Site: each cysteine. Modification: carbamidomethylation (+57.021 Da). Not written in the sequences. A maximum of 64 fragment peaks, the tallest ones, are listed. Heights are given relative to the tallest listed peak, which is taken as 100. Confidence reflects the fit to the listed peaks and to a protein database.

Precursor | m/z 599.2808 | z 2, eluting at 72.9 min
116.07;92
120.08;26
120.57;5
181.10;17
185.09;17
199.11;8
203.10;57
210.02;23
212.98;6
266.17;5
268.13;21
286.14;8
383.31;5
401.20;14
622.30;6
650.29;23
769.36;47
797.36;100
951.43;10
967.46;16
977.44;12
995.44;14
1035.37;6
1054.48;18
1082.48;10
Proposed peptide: YRDGSAFPTSP
Reliability: probable, 90%
Formula: C53H76N14O18
Theoretical neutral mass: 1196.5462 Da
Intensity explained: 77%
Bond coverage: 4 of 10
Neutral mass: 1196.547 Da
Stretches of unproven order: Y1-A6, P8-T9
Labelled peaks: y1 at 116.07, y2 at 203.10, y4 at 401.20, b6 at 650.29, b7 at 797.36, b10 at 1082.48, y2-H2O at 185.09, y3-H2O at 286.14, b9-H2O at 977.44, a6 at 622.30, a7 at 769.36, PT-H2O internal at 181.10, PT internal at 199.11, F immonium at 120.08

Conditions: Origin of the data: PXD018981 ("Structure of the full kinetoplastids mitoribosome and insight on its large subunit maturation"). The study covers Leishmania tarentolae and Trypanosoma cruzi cruzi. Proteins were cut into peptides with trypsin. Spectrometer: Q Exactive.